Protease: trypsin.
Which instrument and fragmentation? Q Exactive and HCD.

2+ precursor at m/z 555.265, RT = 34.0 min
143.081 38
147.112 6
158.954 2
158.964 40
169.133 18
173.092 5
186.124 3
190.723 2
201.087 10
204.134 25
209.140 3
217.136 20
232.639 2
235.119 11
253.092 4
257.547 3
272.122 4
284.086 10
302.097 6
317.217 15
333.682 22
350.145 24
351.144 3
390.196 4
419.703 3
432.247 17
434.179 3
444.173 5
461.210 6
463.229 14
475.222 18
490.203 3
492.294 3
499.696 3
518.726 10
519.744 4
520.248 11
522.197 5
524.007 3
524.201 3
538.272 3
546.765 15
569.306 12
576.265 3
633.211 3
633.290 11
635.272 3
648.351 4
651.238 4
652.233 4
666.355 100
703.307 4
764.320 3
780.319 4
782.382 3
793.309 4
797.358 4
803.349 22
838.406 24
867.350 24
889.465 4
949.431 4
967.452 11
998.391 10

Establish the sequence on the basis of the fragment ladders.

In neutral form, the 2+ precursor at m/z 555.265 has a mass of 1108.515 Da.

y ladder, starting at 19.018 for water plus a proton, read from the C-terminus:
y1 147.112: +128.094 = K
y2 204.134: +57.022 = G
y3 317.217: +113.083 = L/I
y4 432.247: +115.030 = D
y5 569.306: +137.059 = H
y6 666.355: +97.049 = P
y8 838.406: +172.051 = a gap, perhaps D + G
y9 967.452: +129.046 = E
From the last y ion to the whole peptide (MH+): 142.07 = maybe A + A

Beginning at a proton (1.007), read the b ions from the N-terminus:
b2 143.081: +142.074 = maybe A + A
b3 272.122: +129.041 = E
b5 444.173: +172.051 = a gap, perhaps D + G
b? 793.309: +349.136 = a gap, perhaps W + Y
From the last b ion to the whole peptide (MH+ - H2O): 298.20 = a gap that this step does not resolve

Reading, N- to C-terminus: <gap 142.074>E<gap 172.051>PHDLGK (unresolved stretches are given as masses). L stands for leucine or isoleucine, which have the same mass.

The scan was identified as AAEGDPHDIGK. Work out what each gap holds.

142.074 = AA (calculated 142.074)
172.051 = GD (calculated 172.048)
The peptide's calculated mass is 1108.515 Da.

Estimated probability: 0.99
Peak labels:
b2	143.081
y1	147.112
int AE-CO	173.092
y2-H2O	186.124
int AE	201.087
y2	204.134
int PH	235.119
int HD	253.092
b3	272.122
int EGD-H2O	284.086
int EGD	302.097
y3	317.217
y6++	333.682
int DPH	350.145
y8++	419.703
y4	432.247
b5	444.173
int PHDI	463.229
y9-H2O++	475.222
y10++	519.744
int PHDIG	520.248
y5	569.306
y6-H2O	648.351
y6	666.355
b8	793.309
y8	838.406
y9-H2O	949.431
y9	967.452